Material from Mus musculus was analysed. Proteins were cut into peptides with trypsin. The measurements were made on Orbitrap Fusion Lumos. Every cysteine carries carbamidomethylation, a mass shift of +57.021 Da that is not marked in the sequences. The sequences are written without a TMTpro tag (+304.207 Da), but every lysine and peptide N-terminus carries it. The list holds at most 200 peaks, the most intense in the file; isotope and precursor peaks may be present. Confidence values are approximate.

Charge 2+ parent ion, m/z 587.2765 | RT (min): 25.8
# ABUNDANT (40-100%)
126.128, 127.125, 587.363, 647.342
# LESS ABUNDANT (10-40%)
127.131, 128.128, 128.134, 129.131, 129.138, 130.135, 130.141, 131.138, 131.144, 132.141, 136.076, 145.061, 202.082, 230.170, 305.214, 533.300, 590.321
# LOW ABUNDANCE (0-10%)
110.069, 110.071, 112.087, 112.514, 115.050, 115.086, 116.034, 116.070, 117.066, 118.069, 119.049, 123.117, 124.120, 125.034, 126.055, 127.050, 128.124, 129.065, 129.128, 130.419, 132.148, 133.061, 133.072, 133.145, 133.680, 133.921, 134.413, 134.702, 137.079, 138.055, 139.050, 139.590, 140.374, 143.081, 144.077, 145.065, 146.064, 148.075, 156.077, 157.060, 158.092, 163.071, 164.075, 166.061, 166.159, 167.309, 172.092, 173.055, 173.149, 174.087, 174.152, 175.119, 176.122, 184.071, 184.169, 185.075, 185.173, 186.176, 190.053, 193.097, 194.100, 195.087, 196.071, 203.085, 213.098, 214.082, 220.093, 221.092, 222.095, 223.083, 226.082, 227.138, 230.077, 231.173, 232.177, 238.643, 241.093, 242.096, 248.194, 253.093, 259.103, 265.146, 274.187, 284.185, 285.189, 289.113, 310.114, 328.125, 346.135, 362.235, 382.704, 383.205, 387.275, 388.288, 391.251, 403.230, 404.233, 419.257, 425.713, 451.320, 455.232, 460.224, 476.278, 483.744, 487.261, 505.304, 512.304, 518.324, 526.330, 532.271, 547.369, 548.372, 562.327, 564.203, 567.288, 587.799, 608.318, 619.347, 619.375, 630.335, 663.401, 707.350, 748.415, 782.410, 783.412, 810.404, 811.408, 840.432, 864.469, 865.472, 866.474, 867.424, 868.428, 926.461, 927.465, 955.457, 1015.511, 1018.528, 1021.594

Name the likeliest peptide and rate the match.
  GGGGGGYGSGGS (firm)

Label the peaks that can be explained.
127.125 → reporter ion
647.342 → b6
126.128 → reporter ion
136.076 → imm Y
590.321 → b5
128.134 → reporter ion
202.082 → y3-H2O
128.128 → reporter ion
127.131 → reporter ion
129.138 → reporter ion
305.214 → tag ion
129.131 → reporter ion
145.061 → y2-H2O
131.138 → reporter ion
132.141 → reporter ion
533.300 → b4
130.135 → reporter ion
130.141 → reporter ion
131.144 → reporter ion
619.347 → a6
137.079 → imm Y M+1
346.135 → y5-H2O
476.278 → b3
289.113 → y4-H2O
782.410 → a7
163.071 → y2
810.404 → b7
362.235 → b1
259.103 → GSGG internal
203.085 → y3-H2O M+1
419.257 → b2
193.097 → GY-CO internal
220.093 → y3
867.424 → b8
132.148 → reporter ion
115.050 → GG internal
221.092 → GY internal
146.064 → y2-H2O M+1
133.145 → reporter ion
562.327 → a5
129.128 → reporter ion
505.304 → a4
164.075 → y2 M+1
194.100 → GY-CO internal M+1
128.124 → reporter ion
222.095 → GY internal M+1

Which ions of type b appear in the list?
b1, b2, b3, b4, b5, b6, b7 and b8.

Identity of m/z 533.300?
Ion: b4. m/z: 533.300. Corresponds to the first 4 residues (GGGG), charge 1+.

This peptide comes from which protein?
Keratin, type II cytoskeletal 1 (KRT1, P04264, Homo sapiens), residues 519 to 530.